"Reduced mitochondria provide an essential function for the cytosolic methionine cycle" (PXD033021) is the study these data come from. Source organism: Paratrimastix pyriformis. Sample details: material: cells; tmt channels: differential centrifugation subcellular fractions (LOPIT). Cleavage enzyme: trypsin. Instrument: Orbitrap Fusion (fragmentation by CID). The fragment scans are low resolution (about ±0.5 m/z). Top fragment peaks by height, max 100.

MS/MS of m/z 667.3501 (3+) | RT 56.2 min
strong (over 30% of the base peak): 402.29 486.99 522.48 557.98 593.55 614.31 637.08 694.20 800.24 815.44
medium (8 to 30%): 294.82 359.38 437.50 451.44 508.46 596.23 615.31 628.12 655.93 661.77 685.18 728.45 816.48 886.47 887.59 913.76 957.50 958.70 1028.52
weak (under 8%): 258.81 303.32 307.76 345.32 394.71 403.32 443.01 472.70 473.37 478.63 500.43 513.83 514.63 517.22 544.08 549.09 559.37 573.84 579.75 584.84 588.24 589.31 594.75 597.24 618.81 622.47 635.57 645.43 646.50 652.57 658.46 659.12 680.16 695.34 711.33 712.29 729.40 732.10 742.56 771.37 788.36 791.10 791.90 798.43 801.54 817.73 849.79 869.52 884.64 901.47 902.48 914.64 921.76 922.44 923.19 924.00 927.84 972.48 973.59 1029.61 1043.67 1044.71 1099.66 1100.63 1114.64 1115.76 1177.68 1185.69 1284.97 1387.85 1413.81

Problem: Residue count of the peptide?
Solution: 17 residues.

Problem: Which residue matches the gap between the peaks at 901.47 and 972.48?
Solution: The match is alanine (A): gap 71.01, residue mass 71.04.

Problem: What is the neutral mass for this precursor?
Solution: 1999.028 Da, calculated as (m/z − 1.00728) × 3.

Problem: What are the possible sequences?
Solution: {"(tmt)-SRDEAIAAAASNPDVQR": "99%"}

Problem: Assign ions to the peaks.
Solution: 557.98 = b9++, 593.55 = b10++, 522.48 = b8++, 800.24 = b14++, 694.20 = b12++, 614.31 = y5+, 486.99 = b7++, 815.44 = y7+, 637.08 = b11++, 402.29 = y3+, 685.18 = b12-H2O++, 886.47 = y8+, 816.48 = y7+ M+1, 451.44 = b6++, 887.59 = y8+ M+1, 728.45 = y6+, 615.31 = y5+ M+1, 628.12 = b11-H2O++, 957.50 = y9+, 661.77 = precursor-H2O+++, 294.82 = b3++, 913.76 = b16++, 359.38 = b4++, 1028.52 = y10+, 394.71 = b5++, 403.32 = y3+ M+1, 729.40 = y6+ M+1, 1029.61 = y10+ M+1, 972.48 = b7+, 901.47 = b6+, 742.56 = b13++, 1043.67 = b8+, 771.37 = b5-NH3+, 473.37 = b2+, 1099.66 = y11+, 902.48 = b6+ M+1, 517.22 = y4+, 1114.64 = b9+, 798.43 = y7-NH3+, 303.32 = y2+, 711.33 = y6-NH3+, 788.36 = b5+, 1185.69 = b10+